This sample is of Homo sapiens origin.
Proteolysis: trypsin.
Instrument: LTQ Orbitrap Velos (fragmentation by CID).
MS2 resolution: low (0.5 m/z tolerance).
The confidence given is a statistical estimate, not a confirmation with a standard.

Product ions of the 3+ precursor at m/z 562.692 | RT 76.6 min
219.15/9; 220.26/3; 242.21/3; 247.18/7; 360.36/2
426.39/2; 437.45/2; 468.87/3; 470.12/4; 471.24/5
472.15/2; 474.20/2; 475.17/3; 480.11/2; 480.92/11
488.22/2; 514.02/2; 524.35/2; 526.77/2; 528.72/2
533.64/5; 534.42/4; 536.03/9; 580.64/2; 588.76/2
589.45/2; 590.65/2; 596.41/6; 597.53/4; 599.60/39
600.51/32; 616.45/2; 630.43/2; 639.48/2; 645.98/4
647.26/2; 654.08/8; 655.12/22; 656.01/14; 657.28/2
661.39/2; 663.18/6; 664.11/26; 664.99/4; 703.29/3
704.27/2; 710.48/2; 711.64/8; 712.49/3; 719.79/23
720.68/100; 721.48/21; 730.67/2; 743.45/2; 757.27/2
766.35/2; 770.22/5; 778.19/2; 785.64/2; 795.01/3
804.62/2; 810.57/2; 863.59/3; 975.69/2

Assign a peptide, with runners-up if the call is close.
FVIQGAGAK(+4.03)VDAVIR(+6.02)K(+4.03)
Est. probability: 99%
Not ruled out: none in contention

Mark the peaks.
y14^2+	720.68
y12^2+	599.60
y13^2+	664.11
y13-H2O^2+	655.12
y14^3+	480.92
y10^2+	536.03
a2	219.15
y6	711.64
b2	247.18
y5	596.41
y15^2+	770.22
b4-NH3	471.24
y6 M+1	712.49
y7	810.57
b3	360.36
y3	426.39
b4-NH3 M+1	472.15

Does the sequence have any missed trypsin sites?
None present.

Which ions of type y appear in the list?
y3, y5, y6, y7, y10, y12, y13, y14 and y15.

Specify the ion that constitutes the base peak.
The m/z 720.68 peak is y14^2+, meaning the last 14 residues (IQGAGAKVDAVIRK), charge 2+.

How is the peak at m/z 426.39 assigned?
That's y3 at m/z 426.39, in other words the last 3 residues (IRK), charge 1+.